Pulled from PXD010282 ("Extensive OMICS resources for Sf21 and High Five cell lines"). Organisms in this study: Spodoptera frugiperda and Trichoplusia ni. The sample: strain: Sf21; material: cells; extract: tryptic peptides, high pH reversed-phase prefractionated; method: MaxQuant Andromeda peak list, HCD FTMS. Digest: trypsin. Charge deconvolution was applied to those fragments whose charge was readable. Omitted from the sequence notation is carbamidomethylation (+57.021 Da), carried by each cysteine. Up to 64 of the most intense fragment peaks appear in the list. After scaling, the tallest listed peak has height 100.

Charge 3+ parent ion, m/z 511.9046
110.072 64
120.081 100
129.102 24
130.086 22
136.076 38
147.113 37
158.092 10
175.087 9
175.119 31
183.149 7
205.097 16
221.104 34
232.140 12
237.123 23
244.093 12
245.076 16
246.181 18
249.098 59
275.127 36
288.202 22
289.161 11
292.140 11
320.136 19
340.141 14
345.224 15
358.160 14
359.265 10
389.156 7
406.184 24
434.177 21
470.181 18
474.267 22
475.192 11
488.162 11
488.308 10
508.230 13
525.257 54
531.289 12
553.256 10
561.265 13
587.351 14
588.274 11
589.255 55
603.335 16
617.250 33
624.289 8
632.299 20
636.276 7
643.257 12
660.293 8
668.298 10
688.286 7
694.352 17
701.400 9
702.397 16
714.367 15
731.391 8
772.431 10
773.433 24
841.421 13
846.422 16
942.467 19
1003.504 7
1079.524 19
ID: M(+15.99)AHNFADQDELVK
Confidence: probable
Runners-up: MAH(+15.99)NFADQDELVK, unlikely
Molecular formula: C65H100N18O23S; Monoisotopic mass: 1532.6929 Da; Precursor mass error: -0.6 ppm; Explained intensity: 41%; Bond coverage: 9 of 12; Stretches of unproven order: M1-N4
Fragment assignments under the best match: 110.072 = Imm-H, 120.081 = Imm-F, 129.102 = y1-H2O, 130.086 = y1-NH3, 147.113 = y1, 246.181 = y2, 292.140 = b3-CH4SO, 358.160 = internal DEL, 359.265 = y3, 406.184 = b4-CH4SO, 470.181 = b4, 488.162 = internal DQDE, 488.308 = y4, 589.255 = a5, 603.335 = y5, 617.250 = b5, 624.289 = b6-CH4SO, 660.293 = a6, 688.286 = b6, 714.367 = y6-NH3, 731.391 = y6, 846.422 = y7